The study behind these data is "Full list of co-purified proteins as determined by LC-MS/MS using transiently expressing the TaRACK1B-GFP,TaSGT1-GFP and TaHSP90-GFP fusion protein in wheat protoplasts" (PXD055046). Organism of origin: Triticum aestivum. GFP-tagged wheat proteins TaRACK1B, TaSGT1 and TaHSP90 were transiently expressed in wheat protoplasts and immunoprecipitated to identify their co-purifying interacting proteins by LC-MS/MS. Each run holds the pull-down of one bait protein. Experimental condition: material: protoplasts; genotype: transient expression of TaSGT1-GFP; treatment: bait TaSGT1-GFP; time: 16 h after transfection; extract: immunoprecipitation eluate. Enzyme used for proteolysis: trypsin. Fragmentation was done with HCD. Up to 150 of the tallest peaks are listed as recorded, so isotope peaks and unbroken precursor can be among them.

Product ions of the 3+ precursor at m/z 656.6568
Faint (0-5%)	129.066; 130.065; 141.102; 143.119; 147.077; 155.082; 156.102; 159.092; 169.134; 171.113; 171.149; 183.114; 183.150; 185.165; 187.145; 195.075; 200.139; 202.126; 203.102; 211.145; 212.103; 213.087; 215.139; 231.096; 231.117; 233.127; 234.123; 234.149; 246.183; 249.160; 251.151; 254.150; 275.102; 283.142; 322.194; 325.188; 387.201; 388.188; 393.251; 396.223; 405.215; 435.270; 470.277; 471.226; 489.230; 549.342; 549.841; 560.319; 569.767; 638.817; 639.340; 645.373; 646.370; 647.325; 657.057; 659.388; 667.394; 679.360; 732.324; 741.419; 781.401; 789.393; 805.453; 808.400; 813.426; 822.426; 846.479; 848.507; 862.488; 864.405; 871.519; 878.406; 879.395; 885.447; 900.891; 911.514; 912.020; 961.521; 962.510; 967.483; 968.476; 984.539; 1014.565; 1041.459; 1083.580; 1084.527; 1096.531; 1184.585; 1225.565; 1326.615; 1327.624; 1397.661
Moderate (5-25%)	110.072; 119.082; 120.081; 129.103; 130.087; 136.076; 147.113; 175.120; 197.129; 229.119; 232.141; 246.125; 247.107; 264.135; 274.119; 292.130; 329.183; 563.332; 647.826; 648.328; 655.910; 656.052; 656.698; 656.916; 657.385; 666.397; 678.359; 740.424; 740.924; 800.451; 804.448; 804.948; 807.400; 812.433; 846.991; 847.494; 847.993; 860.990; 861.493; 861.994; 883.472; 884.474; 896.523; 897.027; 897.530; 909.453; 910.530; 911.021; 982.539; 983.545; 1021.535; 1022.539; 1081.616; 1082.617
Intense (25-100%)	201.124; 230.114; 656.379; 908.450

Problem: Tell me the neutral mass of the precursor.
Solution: 1966.949 Da, from (m/z − 1.00728) × 3.

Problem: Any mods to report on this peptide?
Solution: Modifications to report: none.

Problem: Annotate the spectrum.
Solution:
y1 147.11
y2 234.15
y4 470.28
y6 666.40
y9 967.48
y10 1096.53
y11 1225.57
y12 1326.62
y13 1397.66
b2 229.12
y1-H2O 129.10
y1-NH3 130.09
y6-NH3 2+ 325.19
a2 201.12
immonium H 110.07
a2 iso1 202.13
y6 iso1 667.39
y12 iso1 1327.62

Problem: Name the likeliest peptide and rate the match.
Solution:
1) DIAGTLATEEADDPVHVSK, 99%
Probably co-isolated: QYLTEDQIFR (2+), giving y1 175.12, b2 292.13, b3 405.22, y3 435.27, y4 563.33, y5 678.36, y6 807.40, y7 908.45, y8 1021.54